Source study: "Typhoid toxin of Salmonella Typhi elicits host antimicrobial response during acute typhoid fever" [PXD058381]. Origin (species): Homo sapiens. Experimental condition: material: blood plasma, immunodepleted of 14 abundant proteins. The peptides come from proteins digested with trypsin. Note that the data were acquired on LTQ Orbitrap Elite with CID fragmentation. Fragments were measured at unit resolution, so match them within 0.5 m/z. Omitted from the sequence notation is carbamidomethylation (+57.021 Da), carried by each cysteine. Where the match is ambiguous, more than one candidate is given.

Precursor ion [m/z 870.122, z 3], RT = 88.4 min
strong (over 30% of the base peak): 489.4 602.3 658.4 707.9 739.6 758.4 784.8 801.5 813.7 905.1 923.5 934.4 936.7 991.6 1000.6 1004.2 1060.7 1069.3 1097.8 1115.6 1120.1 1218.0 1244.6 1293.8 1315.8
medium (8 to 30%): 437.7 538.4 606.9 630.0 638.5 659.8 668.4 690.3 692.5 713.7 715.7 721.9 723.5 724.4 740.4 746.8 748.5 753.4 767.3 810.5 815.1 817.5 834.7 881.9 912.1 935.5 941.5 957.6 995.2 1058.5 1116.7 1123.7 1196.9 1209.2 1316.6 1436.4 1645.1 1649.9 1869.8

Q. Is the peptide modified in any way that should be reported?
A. No, nothing to report.

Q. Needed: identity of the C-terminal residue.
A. R, that is, arginine.

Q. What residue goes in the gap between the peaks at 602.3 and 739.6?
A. Measured gap 137.3 versus residue mass 137.1: a match to histidine (H).

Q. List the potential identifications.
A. GLSLTHNQLETVAEGTFAHLSNLR [99%]

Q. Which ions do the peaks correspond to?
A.
ion	m/z
y19²⁺	1069.3
y11	1244.6
y6	739.6
y4	489.4
y5	602.3
y10	1115.6
b20²⁺	1060.7
y18²⁺	1000.6
y22³⁺	813.7
y21³⁺	784.8
b23²⁺	1218.0
y13²⁺	707.9
b19²⁺	1004.2
y12	1315.8
b12	1293.8
y14²⁺	758.4
y12²⁺	658.4
b19-H2O²⁺	995.2
y8	957.6
y15	1645.1
b7	723.5
b18	1869.8
b16-H2O²⁺	817.5
y7	810.5
b12-H2O²⁺	638.5
y12 13C	1316.6
y9	1058.5
y6 13C	740.4
y10 13C	1116.7

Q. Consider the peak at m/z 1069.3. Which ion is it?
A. mz=1069.3; ion=y19²⁺; description=the last 19 residues (HNQLETVAEGTFAHLSNLR), charge 2+

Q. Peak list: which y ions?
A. y4, y5, y6, y7, y8, y9, y10, y11, y12, y13, y14, y15, y18, y19, y21 and y22.